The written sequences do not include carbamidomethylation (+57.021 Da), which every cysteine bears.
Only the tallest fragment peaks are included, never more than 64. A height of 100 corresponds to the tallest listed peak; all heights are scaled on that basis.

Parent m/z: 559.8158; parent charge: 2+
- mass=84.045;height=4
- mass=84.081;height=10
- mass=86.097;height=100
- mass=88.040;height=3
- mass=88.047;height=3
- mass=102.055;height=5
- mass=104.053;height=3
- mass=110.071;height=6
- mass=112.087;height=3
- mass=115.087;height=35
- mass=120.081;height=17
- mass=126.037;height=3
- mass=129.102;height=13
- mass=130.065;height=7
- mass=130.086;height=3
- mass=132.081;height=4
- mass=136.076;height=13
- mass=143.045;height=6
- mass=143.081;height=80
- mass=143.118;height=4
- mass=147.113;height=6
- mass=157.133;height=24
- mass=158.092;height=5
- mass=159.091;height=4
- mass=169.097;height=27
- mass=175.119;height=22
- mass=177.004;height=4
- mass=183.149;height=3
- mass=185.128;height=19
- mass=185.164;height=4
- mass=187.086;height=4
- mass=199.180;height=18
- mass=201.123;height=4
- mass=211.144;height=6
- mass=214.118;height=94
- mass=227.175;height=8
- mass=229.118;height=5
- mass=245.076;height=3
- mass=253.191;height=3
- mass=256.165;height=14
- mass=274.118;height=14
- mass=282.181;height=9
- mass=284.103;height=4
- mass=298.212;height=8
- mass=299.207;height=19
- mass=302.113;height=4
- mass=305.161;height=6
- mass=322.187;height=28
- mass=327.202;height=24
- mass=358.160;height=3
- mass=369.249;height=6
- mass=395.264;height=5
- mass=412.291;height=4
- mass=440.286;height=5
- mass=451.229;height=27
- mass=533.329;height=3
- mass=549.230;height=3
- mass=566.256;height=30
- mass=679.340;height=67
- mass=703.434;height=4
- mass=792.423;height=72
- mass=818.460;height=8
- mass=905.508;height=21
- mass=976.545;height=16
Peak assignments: immonium E-H2O at 84.05 | immonium L/I at 86.10 | immonium D at 88.04 | immonium E at 102.06 | immonium R-NH3 at 112.09 | a2 at 115.09 | immonium F at 120.08 | b2 at 143.08 | int. AL-CO at 157.13 | y1-NH3 at 158.09 | y1 at 175.12 | int. AL at 185.13 | int. LL-CO at 199.18 | int. ID-CO at 201.12 | b3 at 214.12 | int. LL at 227.18 | int. ID at 229.12 | int. DE at 245.08 | int. AAL at 256.17 | int. ALL at 298.21 | a4 at 299.21 | y2-NH3 at 305.16 | y2 at 322.19 | b4 at 327.20 | int. IDE at 358.16 | int. AALL at 369.25 | a5 at 412.29 | b5 at 440.29 | y3 at 451.23 | y4-NH3 at 549.23 | y4 at 566.26 | y5 at 679.34 | y6 at 792.42 | y7 at 905.51 | y8 at 976.55
First choice: AAALLIDEFR
Confidence: 0.99
PTMs: none
Elemental formula: C51H83N13O15
Calculated monoisotopic mass: 1117.6132 Da
Precursor mass error: +3.5 ppm
Matched intensity: 81%
Bonds covered: 8 of 9
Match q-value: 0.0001
Neutral mass: 1117.617 Da
Stretches of unproven order: none

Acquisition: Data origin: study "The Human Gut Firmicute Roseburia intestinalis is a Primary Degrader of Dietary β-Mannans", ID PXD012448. Source organism: Roseburia intestinalis L1-82. Sample conditions: strain: L1-82; genome: PRJNA30005; medium: YCFA with 0.5% glucose; time: mid-exponential phase. Proteins were proteolysed with trypsin. Fragmentation was carried out by HCD, with Q Exactive as the instrument.